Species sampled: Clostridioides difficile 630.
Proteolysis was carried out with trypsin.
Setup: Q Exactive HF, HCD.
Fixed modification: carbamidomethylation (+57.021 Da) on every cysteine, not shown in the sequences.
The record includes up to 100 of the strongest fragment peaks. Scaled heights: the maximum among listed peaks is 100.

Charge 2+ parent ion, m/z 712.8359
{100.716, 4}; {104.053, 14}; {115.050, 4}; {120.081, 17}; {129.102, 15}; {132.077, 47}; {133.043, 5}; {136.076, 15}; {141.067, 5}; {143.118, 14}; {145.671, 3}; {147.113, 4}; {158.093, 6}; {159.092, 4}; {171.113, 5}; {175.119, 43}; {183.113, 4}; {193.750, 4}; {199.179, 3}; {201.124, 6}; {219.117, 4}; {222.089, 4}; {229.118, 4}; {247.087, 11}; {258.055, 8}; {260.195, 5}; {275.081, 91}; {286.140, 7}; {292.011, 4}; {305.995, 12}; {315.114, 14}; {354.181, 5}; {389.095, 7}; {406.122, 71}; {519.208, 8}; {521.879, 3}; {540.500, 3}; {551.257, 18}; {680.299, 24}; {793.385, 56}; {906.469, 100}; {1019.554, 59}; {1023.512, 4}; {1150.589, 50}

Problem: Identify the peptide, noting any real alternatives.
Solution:
1. NCMIILENFDR: 99%

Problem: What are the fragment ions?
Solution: imm. M (104.053); imm. F (120.081); imm. C(cam) (133.043); y_1-NH3 (158.093); y_1 (175.119); a_2 (247.087); b_2-NH3 (258.055); b_2 (275.081); b_3-NH3 (389.095); b_3 (406.122); b_4 (519.208); y_4 (551.257); y_5 (680.299); y_6 (793.385); y_7 (906.469); y_8 (1019.554); y_9 (1150.589)

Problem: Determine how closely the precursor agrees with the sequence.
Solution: m/z (calc) = 712.8367; error = -1.1 ppm.

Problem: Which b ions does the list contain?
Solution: b2, b3 and b4.

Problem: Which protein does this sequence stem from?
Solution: Selenocysteine-specific elongation factor (selB, Q182I0), residues 603 to 613.

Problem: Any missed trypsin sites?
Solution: No site was missed.